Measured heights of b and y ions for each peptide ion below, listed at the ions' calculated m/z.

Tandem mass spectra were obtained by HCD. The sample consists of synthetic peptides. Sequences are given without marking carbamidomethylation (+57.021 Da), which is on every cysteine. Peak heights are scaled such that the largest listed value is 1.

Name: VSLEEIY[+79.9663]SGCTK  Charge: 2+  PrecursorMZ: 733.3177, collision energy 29
795.2743|1.00[y6] 908.3583|0.68[y7] 1166.4435|0.49[y9] 1037.4010|0.40[y8] 552.2446|0.36[y5] 147.1128|0.24[y1] 1279.5276|0.19[y10] 187.1077|0.16[b2] 1366.5596|0.16[y11] 640.2675|0.15[y10 2+]
429.2344|0.12[b4] 454.6828|0.12[y7 2+] 465.2126|0.12[y4] 558.2770|0.12[b5] 248.1605|0.07[y2] 300.1918|0.07[b3] 408.1911|0.03[y3] 519.2041|0.03[y8 2+] 583.7254|0.03[y9 2+] 671.3610|0.03[b6]

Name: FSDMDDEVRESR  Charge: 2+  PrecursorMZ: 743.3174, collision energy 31
568.7537|1.00[y9 2+] 445.7200|0.59[y7 2+] 388.2065|0.54[y6 2+] 262.1510|0.42[y2] 1224.4838|0.20[b10] 350.1347|0.17[b3] 175.1190|0.15[y1] 626.2672|0.15[y10 2+] 775.4057|0.12[y6] 391.1936|0.09[y3]
669.7831|0.08[y11 2+] 235.1077|0.07[b2] 646.3631|0.07[y5] 1311.5157|0.07[b11] 503.2334|0.06[y8 2+] 596.2021|0.03[b5] 890.4326|0.03[y7]

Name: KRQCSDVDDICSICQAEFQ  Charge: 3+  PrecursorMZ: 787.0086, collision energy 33
147.0764|1.00[y1] 294.1448|0.46[y2] 552.7405|0.16[b9 2+] 732.8139|0.10[b12 2+] 775.3516|0.10[b6] 789.3560|0.10[b13 2+] 1104.4739|0.08[b9] 609.2826|0.07[b10 2+] 689.2979|0.07[b11 2+] 933.4006|0.06[b15 2+]
388.1794|0.05[b6 2+] 869.3713|0.05[b14 2+] 968.9191|0.05[b16 2+] 989.4469|0.05[b8] 495.2271|0.04[b8 2+] 1217.5579|0.04[b10] 874.4200|0.03[b7] 1033.4404|0.03[b17 2+] 437.7136|0.02[b7 2+] 494.2245|0.02[y4]
660.3246|0.02[b5] 285.2033|0.01[b2] 423.1874|0.01[y3]